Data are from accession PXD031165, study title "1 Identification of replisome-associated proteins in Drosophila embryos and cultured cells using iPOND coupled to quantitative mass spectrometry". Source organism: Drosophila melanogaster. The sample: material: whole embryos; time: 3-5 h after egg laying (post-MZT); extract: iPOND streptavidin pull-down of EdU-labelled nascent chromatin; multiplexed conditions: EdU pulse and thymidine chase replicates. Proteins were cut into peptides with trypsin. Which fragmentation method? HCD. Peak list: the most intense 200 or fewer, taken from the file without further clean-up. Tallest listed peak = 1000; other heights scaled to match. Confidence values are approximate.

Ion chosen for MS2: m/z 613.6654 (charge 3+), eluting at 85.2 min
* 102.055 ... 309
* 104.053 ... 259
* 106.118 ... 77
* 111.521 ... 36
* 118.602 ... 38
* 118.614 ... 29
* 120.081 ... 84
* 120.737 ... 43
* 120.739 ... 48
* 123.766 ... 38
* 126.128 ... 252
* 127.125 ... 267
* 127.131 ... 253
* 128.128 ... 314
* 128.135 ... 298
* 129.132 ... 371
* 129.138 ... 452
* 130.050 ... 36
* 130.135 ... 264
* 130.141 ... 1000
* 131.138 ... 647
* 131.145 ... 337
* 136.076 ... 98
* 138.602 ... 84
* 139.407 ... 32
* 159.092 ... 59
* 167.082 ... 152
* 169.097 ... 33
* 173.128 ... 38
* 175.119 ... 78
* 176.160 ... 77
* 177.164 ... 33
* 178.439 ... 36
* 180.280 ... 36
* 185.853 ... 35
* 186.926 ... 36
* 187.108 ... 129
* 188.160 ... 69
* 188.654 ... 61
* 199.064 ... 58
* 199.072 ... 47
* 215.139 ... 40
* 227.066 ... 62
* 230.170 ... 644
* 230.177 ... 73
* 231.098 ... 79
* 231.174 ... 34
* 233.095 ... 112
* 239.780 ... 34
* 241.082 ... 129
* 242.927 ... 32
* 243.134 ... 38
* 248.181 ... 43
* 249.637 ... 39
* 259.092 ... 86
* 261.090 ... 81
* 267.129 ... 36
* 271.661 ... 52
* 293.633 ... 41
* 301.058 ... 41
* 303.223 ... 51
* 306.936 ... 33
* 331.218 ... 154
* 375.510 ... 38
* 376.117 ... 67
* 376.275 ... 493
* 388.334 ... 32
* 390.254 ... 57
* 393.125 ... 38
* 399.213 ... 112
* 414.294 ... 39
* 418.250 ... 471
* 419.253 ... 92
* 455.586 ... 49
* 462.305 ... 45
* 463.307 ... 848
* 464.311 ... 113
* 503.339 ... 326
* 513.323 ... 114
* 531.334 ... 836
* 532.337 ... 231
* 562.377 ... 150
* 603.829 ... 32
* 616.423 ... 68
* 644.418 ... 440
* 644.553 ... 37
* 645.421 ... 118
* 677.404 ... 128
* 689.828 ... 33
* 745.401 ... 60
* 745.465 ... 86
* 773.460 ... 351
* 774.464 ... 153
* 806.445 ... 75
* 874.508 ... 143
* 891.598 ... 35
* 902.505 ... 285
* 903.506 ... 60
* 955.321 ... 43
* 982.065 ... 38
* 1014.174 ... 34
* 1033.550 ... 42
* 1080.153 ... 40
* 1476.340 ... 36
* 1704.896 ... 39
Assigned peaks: 376.275 y1 +K(tmt) | 463.307 y2 +S | 562.377 y3 +V | 677.404 y4 +D | 806.445 y5 +E | 331.218 b1 +(tmt)-T | 418.250 b2 +S | 531.334 b3 +L | 644.418 b4 +I | 773.460 b5 +E | 902.505 b6 +E | 1033.550 b7 +M | 513.323 b3-H2O | 303.223 a1 | 390.254 a2 | 503.339 a3 | 616.423 a4 | 745.465 a5 | 874.508 a6 | 169.097 int VS-H2O | 187.108 int VS | 215.139 int IE-CO | 231.098 int EE-CO | 233.095 int EM-CO | 241.082 int EE-H2O | 243.134 int IE | 259.092 int EE | 261.090 int EM | 376.117 int MED | 102.055 imm E | 104.053 imm M | 230.170 intact tag | 126.128 tag reporter | 127.125 tag reporter | 127.131 tag reporter | 128.128 tag reporter | 128.135 tag reporter | 129.132 tag reporter | 129.138 tag reporter | 130.135 tag reporter | 130.141 tag reporter | 131.138 tag reporter | 131.145 tag reporter | 231.174 intact tag 13C | 419.253 b2 13C | 464.311 y2 13C | 532.337 b3 13C | 645.421 b4 13C | 774.464 b5 13C | 903.506 b6 13C
Suggested sequence: (tmt)-TSLIEEMEDVSK(tmt) - 0.99
PTMs: a TMT 6/10/11-plex tag on the N-terminus and a TMT 6/10/11-plex tag on K12
Chemical formula: C73[13C]8H137N15[15N]2O28S
Calculated monoisotopic mass: 1837.9749 Da
Explained intensity: 82%
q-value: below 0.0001
Order taken from the database: none